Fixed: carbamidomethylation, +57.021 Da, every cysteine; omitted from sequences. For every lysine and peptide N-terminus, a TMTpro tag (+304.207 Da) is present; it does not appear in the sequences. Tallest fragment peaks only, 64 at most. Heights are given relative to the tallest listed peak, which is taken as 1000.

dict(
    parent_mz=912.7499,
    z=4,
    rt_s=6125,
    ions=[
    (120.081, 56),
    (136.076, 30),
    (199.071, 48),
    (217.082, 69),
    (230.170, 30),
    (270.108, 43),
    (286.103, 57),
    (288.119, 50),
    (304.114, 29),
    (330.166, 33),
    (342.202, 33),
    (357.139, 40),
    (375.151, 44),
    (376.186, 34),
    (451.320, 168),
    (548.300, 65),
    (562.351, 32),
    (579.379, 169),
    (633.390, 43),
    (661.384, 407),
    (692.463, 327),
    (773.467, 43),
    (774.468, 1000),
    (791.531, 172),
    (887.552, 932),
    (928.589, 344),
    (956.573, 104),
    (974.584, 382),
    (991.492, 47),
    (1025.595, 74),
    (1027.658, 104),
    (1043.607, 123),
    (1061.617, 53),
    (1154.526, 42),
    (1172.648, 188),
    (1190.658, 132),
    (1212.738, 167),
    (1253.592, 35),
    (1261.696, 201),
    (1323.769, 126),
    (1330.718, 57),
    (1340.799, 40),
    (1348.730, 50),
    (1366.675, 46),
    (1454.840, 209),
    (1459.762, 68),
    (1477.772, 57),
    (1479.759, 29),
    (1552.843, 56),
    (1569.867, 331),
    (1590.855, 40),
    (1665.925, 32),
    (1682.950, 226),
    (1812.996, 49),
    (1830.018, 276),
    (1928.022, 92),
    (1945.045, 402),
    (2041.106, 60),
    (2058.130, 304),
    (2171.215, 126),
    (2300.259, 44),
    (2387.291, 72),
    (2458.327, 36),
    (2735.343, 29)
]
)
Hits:
1. GEGILISSEASELLDFIDNQGQVHVIQK	confident
Mods: only the fixed ones
Molecular formula: C149[13C]14H265N37[15N]4O52
Calculated monoisotopic mass: 3646.9703 Da
Precursor error: +0.0 ppm
Cleavages seen: 24 of 27
Source protein: Tubulin--tyrosine ligase (Ttl, Q9QXJ0)
Location: 157-184
Protein's organism: Rattus norvegicus
Stretches of unproven order: G1-G3, G21-Q22
Marked peaks: {"imm F": 120.081, "SE-H2O internal": 199.071, "SE internal": 217.082, "SEA-H2O internal": 270.108, "SSE-H2O internal": 286.103, "SEA internal": 288.119, "SSE internal": 304.114, "SEL internal": 330.166, "LLD internal": 342.202, "SSEA internal": 375.151, "LDF internal": 376.186, "y1": 451.320, "b3": 548.300, "y2-NH3": 562.351, "y2": 579.379, "a4": 633.390, "b4": 661.384, "y3": 692.463, "b5": 774.468, "y4": 791.531, "b6": 887.552, "y5": 928.589, "b7-H2O": 956.573, "b7": 974.584, "y6": 1027.658, "b8-H2O": 1043.607, "b8": 1061.617, "b9-H2O": 1172.648, "b9": 1190.658, "y8": 1212.738, "b10": 1261.696, "y9-NH3": 1323.769, "b11-H2O": 1330.718, "y9": 1340.799, "b11": 1348.730, "y10": 1454.840, "b12-H2O": 1459.762, "b12": 1477.772, "y11-NH3": 1552.843, "y11": 1569.867, "b13": 1590.855, "y12-NH3": 1665.925, "y12": 1682.950, "y13-NH3": 1812.996, "y13": 1830.018, "y14-NH3": 1928.022, "y14": 1945.045, "y15-NH3": 2041.106, "y15": 2058.130, "y16": 2171.215, "y17": 2300.259, "y18": 2387.291, "y19": 2458.327}

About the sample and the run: Species: Rattus norvegicus. Recorded for this sample: material: hippocampus; time: young adult (8 weeks old at start); tmt mix: ethanol gavage and water gavage rats; fraction: 24. Proteolytic enzyme: trypsin. Measurements were performed with Q Exactive HF as the instrument.